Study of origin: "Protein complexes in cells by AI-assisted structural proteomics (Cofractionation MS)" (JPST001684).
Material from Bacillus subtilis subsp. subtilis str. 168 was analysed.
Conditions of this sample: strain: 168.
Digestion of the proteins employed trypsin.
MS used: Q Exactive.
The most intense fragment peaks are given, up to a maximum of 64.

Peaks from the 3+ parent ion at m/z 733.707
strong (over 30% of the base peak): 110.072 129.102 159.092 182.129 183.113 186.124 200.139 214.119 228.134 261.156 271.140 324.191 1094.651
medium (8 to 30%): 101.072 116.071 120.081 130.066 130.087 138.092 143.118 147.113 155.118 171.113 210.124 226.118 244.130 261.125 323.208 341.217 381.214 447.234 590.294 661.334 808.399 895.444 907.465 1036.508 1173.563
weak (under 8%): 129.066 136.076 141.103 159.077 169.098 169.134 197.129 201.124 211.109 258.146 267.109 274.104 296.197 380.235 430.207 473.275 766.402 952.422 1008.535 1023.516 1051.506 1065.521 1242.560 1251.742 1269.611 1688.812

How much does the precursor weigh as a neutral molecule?
Result 2198.099 Da; calc: (m/z − 1.00728) × 3.

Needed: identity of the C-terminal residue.
Lysine (K).

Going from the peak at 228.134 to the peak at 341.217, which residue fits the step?
The observed gap, 113.083, agrees with the residue mass of leucine or isoleucine (L/I), 113.084.

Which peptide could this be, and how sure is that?
QVLGLSADELHEVFAE[+14.0157]WNK, 0.90

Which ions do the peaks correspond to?
101.07 a1, 110.07 imm. H, 120.08 imm. F, 129.10 y1-H2O, 130.09 y1-NH3, 143.12 internal LG-CO, 147.11 y1, 159.08 internal SA, 159.09 imm. W, 171.11 internal LG, 183.11 internal LS-H2O, 200.14 a2, 201.12 internal LS, 210.12 b2-H2O, 211.11 b2-NH3, 228.13 b2, 244.13 y2-NH3, 258.15 internal GLS, 261.16 y2, 267.11 internal HE, 274.10 internal SAD, 323.21 b3-H2O, 324.19 b3-NH3, 341.22 b3, 380.24 b4-H2O, 381.21 b4-NH3, 430.21 y3-NH3, 447.23 y3, 590.29 y4, 661.33 y5, 766.40 b8-H2O, 808.40 y6, 895.44 b9-H2O, 907.47 y7, 1008.54 b10-H2O, 1036.51 y8, 1173.56 y9, 1269.61 y10-NH3, 1688.81 y14